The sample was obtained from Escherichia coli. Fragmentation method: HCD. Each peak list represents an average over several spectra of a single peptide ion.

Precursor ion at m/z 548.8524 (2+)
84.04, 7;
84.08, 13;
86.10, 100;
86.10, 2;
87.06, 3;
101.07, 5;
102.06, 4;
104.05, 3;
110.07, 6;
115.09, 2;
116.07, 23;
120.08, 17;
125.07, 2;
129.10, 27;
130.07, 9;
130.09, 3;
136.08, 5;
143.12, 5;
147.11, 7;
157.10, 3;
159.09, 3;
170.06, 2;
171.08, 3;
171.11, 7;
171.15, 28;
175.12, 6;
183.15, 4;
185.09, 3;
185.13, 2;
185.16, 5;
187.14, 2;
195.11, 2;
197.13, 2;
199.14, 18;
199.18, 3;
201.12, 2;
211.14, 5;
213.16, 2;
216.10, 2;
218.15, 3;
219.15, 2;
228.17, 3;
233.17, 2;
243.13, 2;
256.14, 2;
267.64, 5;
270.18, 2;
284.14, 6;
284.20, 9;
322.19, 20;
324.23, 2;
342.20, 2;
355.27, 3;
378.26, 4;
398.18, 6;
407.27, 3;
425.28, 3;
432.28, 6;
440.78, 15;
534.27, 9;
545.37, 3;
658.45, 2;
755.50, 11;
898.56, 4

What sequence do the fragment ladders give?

The 2+ precursor at m/z 548.8524 corresponds to a neutral mass of 1095.690 Da.

Reading from the C-terminal end, the y series starts at water plus a proton (19.018):
y1 147.11: +128.09 = K
y2 218.15: +71.04 = A
y4 432.28: +214.13 = a mass that would fit L/I + T
y5 545.37: +113.09 = L/I
y6 658.45: +113.08 = L/I
y7 755.50: +97.05 = P
y8 898.56: +143.06 = E(+14.02)
Last y ion to MH+: 198.14 = tentatively V + V

From the N-terminus, the b series, with one proton (1.007) as its origin:
b2 199.14: +198.13 = tentatively V + V
b3 342.20: +143.06 = E(+14.02)

Result: [198.13]E[+14.0157]PLL[214.13]AK, incomplete where a mass is shown. L = Leu or Ile.

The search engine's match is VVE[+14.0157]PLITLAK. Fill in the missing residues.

VV accounts for the 198.13 gap (calc. 198.137).
TL accounts for the 214.13 gap (calc. 214.132).
The peptide's calculated mass is 1095.690 Da.

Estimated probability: 0.99
Fragment matches: 84.08 imm(K-NH3); 86.10 imm(L/I); 129.10 y1-H2O; 130.09 y1-NH3; 147.11 y1; 171.15 a2; 183.15 internal-PL-CO; 185.13 internal-LA; 199.14 b2; 201.12 y2-NH3; 211.14 internal-PL; 218.15 y2; 243.13 internal-VE[+14.0157]; 324.23 internal-PLI; 342.20 b3; 378.26 y7²⁺; 425.28 internal-PLIT; 432.28 y4; 440.78 y8-H2O²⁺; 545.37 y5; 658.45 y6; 755.50 y7; 898.56 y8